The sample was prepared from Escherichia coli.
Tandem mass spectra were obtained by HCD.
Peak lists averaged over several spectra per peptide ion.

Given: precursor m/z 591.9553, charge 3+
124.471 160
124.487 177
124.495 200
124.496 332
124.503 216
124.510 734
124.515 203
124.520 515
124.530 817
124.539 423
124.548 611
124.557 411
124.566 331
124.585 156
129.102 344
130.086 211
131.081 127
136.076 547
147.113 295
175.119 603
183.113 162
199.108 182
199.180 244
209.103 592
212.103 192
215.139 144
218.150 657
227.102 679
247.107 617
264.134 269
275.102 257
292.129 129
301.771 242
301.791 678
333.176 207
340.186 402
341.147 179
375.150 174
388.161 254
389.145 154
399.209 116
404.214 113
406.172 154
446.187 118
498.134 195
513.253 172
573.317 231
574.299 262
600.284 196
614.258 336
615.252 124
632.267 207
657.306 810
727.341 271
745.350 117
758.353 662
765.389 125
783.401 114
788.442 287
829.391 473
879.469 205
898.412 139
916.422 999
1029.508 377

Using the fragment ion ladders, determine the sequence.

The uncharged mass of the precursor at m/z 591.9553 (3+) is 1772.844 Da.

y ions read from the C-terminal end; the starting point is water plus a proton (19.018):
y1 175.119: +156.101 = R
y3 399.209: +224.090 = a gap that could be H + S
y4 513.253: +114.044 = N
y5 600.284: +87.031 = S
y6 657.306: +57.022 = G
y7 758.353: +101.047 = T
y8 829.391: +71.038 = A
y9 916.422: +87.031 = S
y10 1029.508: +113.086 = L/I
Beyond the last y ion, up to the whole peptide (MH+): 744.34 = a stretch of undetermined residues

From a start of one proton (1.007), the b ions read from the N-terminal end:
b2 292.129: +291.122 = a gap that could be Q + Y
b3 406.172: +114.043 = N
b5 632.267: +226.095 = a gap that could be E + P
b6 745.350: +113.083 = L/I

Partial sequence: <gap 291.122>N<gap 226.095>LLSATGSN<gap 224.090>R. Read L as L or I.

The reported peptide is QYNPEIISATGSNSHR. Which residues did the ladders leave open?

291.122 Da is QY, whose residues add up to 291.122.
226.095 Da is PE, whose residues add up to 226.095.
224.090 Da is SH, whose residues add up to 224.091.
Calculated mass 1772.844 Da; observed 1772.844 Da.

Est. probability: 99%
Fragment matches:
136.076	immonium Y
175.119	y1
264.134	a2
275.102	b2-NH3
292.129	b2
340.186	PEI internal
341.147	NPE internal
388.161	b3-H2O
389.145	b3-NH3
399.209	y3
406.172	b3
513.253	y4
600.284	y5
614.258	b5-H2O
615.252	b5-H2O iso1
632.267	b5
657.306	y6
727.341	b6-H2O
745.350	b6
758.353	y7
829.391	y8
898.412	y9-H2O
916.422	y9
1029.508	y10